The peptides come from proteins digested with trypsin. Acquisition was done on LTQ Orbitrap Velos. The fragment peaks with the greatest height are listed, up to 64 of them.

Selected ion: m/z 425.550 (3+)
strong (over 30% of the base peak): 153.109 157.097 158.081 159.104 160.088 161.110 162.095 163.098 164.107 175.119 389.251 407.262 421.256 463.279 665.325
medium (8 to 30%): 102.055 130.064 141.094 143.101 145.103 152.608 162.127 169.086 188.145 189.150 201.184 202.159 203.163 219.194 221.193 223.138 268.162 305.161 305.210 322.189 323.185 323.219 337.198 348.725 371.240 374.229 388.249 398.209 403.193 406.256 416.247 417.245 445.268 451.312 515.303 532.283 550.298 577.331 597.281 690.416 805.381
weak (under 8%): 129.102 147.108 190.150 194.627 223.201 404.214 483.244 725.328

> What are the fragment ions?
102.055 E immonium
175.119 y1
305.161 y2-NH3
305.210 cleaved tag
322.189 y2
404.214 p-CH4SO^3+
406.256 b1
421.256 y3
445.268 b2-H2O
463.279 b2
532.283 y4-H2O
550.298 y4
665.325 y5
805.381 y7-CH4SO

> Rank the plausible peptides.
[+304.2054]-TGM[+15.9949]DEVFR
Match confidence: firm, 99%
Lower-ranked matches: none

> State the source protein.
ATP-dependent Clp protease proteolytic subunit (PTTT1_LOCUS11971, A0A8J9X0L0), residues 119 to 126.

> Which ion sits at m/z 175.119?
m/z 175.119 corresponds to y1, i.e. the last residue (R), charge 1+.

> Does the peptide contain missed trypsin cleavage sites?
Zero missed sites.